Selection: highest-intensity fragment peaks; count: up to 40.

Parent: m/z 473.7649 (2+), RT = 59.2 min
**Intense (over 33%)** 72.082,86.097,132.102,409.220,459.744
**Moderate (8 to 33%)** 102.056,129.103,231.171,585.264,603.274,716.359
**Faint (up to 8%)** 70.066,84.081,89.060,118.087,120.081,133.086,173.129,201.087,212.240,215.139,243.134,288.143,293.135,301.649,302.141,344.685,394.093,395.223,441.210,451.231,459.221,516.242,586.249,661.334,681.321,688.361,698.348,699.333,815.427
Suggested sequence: KESGNSIVL (very strong, 98%)
Mods: none
Monoisotopic mass: 945.5131 Da
Precursor error: +2.3 ppm
Intensity explained: 63%
Bonds covered: 4 of 8
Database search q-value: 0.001
Order taken from the database: K1-N5
Interpreted peaks: 86.097 immonium L/I | 72.082 immonium V | 132.102 y1 | 603.274 b6 | 716.359 b7 | 231.171 y2 | 585.264 b6-H2O | 102.056 immonium E | 84.081 immonium K-NH3 | 698.348 b7-H2O | 815.427 b8 | 688.361 a7 | 293.135 b6-H2O^2+ | 699.333 b7-NH3 | 302.141 b6^2+ | 516.242 b5 | 586.249 b6-NH3

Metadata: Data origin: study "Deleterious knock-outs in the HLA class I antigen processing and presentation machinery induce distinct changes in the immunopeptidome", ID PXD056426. Origin (species): Homo sapiens. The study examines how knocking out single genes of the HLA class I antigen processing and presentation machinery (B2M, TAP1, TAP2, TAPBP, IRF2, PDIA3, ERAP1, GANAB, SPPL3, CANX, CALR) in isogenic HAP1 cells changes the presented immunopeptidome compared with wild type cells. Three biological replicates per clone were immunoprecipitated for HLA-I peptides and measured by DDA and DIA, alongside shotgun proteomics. Recorded for this sample: strain: HAP1; material: cultured cells; extract: HLA class I immunopeptides (W6/32 immunoprecipitation). The analysis was done without digesting the sample with a protease. Precursors were fragmented using HCD; instrument: Q Exactive HF.